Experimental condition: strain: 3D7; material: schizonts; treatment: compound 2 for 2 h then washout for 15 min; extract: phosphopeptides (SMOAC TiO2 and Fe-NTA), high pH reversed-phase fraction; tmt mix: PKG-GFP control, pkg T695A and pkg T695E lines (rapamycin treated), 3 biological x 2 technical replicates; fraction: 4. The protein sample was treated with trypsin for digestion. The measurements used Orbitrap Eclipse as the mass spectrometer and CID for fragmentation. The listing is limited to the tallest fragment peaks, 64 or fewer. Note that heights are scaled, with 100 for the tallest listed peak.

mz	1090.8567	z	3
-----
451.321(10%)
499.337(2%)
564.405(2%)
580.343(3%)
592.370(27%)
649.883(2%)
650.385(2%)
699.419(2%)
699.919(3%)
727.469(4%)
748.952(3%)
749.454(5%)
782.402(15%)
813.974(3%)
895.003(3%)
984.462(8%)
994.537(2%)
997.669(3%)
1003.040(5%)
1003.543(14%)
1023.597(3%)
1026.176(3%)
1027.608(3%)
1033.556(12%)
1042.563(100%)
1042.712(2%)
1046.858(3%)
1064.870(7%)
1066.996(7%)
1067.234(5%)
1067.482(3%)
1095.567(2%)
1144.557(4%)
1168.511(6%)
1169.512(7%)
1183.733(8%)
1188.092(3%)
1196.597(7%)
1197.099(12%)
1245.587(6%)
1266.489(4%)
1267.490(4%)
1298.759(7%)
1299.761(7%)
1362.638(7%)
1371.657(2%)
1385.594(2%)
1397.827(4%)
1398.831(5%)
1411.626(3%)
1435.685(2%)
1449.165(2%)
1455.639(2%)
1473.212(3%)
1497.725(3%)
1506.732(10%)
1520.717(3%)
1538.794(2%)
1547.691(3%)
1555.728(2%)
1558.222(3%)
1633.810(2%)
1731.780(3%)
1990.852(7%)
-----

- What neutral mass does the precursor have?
  From (m/z − 1.00728) × 3 we get 3269.548 Da.

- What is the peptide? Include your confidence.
  - (+304.21)-AGFSDSDS(+79.97)DSEYEVVDGENK(+304.21)K(+304.21), strong, 90%
- (+304.21)-AGFSDS(+79.97)DSDSEYEVVDGENK(+304.21)K(+304.21), very weak, 5%

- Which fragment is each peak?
  y1 at 451.321, y3++ at 499.337, b3 at 580.343, y5++ at 592.370, y6++ at 649.883, y6++ iso1 at 650.385, y7++ at 699.419, y7++ iso1 at 699.919, y8++ at 748.952, y8++ iso1 at 749.454, b5 at 782.402, y10++ at 895.003, b7 at 984.462, y12-NH3++ at 994.537, y3 at 997.669, y12++ at 1003.040, b9-H3PO4 at 1168.511, b9-H3PO4 iso1 at 1169.512, y5 at 1183.733, b9 at 1266.489, b9 iso1 at 1267.490, y6 at 1298.759, y6 iso1 at 1299.761, y7 at 1397.827, y7 iso1 at 1398.831

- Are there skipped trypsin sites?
  1 missed, following K20.

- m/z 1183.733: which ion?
  m/z 1183.733 is y5: the last 5 residues (GENKK), charge 1+.